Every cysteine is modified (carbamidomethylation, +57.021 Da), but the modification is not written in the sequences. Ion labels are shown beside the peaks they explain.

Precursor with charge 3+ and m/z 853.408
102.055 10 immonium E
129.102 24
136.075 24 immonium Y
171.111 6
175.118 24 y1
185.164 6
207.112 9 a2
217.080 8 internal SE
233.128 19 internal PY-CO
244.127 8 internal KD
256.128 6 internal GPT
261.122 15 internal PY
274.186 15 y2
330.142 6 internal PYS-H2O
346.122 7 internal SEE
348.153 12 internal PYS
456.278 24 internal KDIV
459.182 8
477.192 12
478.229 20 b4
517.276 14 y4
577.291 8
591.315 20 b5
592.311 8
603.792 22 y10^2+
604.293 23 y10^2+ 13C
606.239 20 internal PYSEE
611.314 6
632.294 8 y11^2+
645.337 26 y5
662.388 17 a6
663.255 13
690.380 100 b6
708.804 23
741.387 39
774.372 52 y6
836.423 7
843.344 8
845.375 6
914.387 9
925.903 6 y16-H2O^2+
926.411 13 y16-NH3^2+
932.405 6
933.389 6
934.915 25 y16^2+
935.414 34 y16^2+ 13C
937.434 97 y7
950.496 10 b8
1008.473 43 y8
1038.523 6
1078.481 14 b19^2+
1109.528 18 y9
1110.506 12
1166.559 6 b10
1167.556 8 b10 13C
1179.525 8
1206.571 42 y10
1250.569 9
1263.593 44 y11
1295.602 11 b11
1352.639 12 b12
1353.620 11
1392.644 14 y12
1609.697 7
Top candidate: AYKDIVPYSEEGPTAYEQNEVR
Chance of being right: 99%
Formula: C113H168N28O40; Bonds covered: 16 of 21; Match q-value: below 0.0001; Precursor neutral mass: 2557.202 Da; Order not shown by the fragments: A1-D4, P7-Y8, S9-E10

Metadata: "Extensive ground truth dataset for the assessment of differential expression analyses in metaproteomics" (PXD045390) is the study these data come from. The digesting enzyme was trypsin. Spectra were acquired by HCD fragmentation; the instrument was Orbitrap Exploris 480.